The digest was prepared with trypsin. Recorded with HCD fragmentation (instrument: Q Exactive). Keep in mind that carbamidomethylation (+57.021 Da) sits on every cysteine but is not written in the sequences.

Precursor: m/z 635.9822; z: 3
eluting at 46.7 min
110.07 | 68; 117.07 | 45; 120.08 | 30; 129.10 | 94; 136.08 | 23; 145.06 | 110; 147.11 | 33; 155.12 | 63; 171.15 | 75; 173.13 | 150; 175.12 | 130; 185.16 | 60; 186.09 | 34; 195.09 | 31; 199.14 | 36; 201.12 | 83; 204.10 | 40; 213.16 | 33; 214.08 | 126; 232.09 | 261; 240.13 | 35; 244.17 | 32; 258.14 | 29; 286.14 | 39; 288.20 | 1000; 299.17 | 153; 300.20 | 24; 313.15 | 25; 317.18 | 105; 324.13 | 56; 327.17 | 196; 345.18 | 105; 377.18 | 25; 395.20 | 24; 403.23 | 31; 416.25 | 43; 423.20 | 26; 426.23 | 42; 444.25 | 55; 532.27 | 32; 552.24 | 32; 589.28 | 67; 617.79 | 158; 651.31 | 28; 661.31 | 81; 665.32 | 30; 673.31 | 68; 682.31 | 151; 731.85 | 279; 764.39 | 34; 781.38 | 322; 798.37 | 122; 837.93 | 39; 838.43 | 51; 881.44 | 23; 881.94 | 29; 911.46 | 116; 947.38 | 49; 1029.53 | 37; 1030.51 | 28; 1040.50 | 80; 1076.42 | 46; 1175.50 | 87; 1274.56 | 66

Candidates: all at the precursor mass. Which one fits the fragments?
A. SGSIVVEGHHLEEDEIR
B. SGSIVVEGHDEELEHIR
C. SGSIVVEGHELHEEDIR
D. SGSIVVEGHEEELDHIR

SGSIVVEGHELHEEDIR (C). Match counts for b and y ions: 16 for A, 14 for B, 19 for C and 15 for D.

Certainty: confident
Fragment assignments:
imm. H	110.07
a(2)	117.07
b(2)	145.06
int VV-CO	171.15
int SI-CO	173.13
y(1)	175.12
int IV-CO	185.16
int GH	195.09
int VV	199.14
int SI	201.12
a(3)	204.10
int IV	213.16
b(3)-H2O	214.08
b(3)	232.09
int GSI-H2O	240.13
int GSI	258.14
int VEG	286.14
y(2)	288.20
a(4)	317.18
int EGH	324.13
b(4)-H2O	327.17
b(4)	345.18
y(3)	403.23
a(5)	416.25
int VEGH	423.20
b(5)-H2O	426.23
b(5)	444.25
y(4)	532.27
y(9)++	589.28
y(10)++	617.79
y(5)	661.31
y(11)-H2O++	673.31
y(11)++	682.31
y(12)++	731.85
y(13)++	781.38
y(6)	798.37
y(14)++	837.93
y(14)++ iso1	838.43
y(15)++	881.44
y(15)++ iso1	881.94
y(7)	911.46
y(8)	1040.50